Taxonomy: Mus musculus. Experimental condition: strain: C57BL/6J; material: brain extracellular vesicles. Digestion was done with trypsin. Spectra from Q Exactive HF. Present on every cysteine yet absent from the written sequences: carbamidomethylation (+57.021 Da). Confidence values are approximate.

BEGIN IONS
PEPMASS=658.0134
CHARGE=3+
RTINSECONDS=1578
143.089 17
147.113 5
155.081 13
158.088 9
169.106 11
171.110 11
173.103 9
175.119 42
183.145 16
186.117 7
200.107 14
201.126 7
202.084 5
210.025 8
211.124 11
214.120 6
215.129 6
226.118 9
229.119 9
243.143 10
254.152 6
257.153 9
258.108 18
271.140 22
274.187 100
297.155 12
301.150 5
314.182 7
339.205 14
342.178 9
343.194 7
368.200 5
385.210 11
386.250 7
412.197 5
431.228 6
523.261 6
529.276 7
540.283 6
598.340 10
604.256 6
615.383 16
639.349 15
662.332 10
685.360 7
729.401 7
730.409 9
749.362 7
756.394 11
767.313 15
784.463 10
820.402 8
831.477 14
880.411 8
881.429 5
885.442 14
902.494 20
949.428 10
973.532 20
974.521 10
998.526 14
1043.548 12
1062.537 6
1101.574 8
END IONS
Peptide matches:
  ATVPLQSNVIEASPDM[Oxidation]KR, 90%
Molecular formula: C83H142N24O29S
Calculated monoisotopic mass: 1971.0095 Da
Cleavages seen: 6 of 17
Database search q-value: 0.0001
Taxon: Mus musculus
Residues the ladder does not order: A1-V9, P14-K17
Peak annotations:
* 155.081 = b2-H2O+
* 175.119 = y1+
* 254.152 = b3-H2O+
* 386.250 = y3-CH4SO+
* 523.261 = y9-NH3++
* 662.332 = y5+
* 685.360 = y6-CH4SO+
* 749.362 = y6+
* 820.402 = y7+
* 885.442 = y8-CH4SO+
* 949.428 = y8+
* 998.526 = y9-CH4SO+
* 1062.537 = y9+
Apparently also in the isolation window: AAAGAAATDLEVVR (2+), giving b3+ 214.120, b4+ 271.140, y2+ 274.187, b5+ 342.178, y5+ 615.383, y6+ 730.409, y8+ 902.494, y9+ 973.532